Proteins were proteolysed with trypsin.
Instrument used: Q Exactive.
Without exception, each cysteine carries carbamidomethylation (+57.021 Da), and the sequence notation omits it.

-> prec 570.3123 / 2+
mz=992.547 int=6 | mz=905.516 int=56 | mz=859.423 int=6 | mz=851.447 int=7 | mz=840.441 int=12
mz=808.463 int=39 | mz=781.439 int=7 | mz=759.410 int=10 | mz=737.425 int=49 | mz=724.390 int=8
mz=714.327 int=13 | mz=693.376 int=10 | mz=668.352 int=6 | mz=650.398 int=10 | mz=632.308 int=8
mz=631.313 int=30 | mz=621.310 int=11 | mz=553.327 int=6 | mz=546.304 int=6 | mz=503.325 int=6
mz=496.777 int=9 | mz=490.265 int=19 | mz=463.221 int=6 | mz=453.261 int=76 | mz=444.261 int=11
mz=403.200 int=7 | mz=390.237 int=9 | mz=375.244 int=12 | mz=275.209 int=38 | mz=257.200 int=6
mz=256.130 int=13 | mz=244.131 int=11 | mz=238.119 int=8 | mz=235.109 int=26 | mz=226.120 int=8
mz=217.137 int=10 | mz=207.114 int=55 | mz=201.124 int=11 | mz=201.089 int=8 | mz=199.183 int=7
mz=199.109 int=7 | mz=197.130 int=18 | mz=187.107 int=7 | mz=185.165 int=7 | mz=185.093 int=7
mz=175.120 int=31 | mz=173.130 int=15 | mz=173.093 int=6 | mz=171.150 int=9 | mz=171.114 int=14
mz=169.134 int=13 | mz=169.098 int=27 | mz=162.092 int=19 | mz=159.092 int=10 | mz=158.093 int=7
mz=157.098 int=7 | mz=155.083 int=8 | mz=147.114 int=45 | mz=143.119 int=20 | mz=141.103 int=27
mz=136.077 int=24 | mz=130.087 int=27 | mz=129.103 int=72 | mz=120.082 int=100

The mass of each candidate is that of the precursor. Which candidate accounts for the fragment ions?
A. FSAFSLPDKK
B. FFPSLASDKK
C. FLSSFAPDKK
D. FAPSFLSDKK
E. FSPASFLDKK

E, sequence FSPASFLDKK. Matched ions (b and y): 8 for A, 5 for B, 5 for C, 7 for D and 13 for E.

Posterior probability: 99%
Interpreted peaks:
| m/z | ion |
|---|---|
| 120.082 | imm F |
| 129.103 | y1-H2O |
| 130.087 | y1-NH3 |
| 141.103 | internal PA-CO |
| 147.114 | y1 |
| 157.098 | internal SP-CO |
| 169.098 | internal PA |
| 185.093 | internal SP |
| 207.114 | a2 |
| 235.109 | b2 |
| 238.119 | internal SPA-H2O |
| 244.131 | internal DK |
| 256.130 | internal SPA |
| 257.200 | y2-H2O |
| 275.209 | y2 |
| 390.237 | y3 |
| 403.200 | b4 |
| 453.261 | y8²⁺ |
| 463.221 | internal SFLD |
| 496.777 | y9²⁺ |
| 503.325 | y4 |
| 631.313 | internal PASFLD |
| 650.398 | y5 |
| 737.425 | y6 |
| 808.463 | y7 |
| 905.516 | y8 |
| 992.547 | y9 |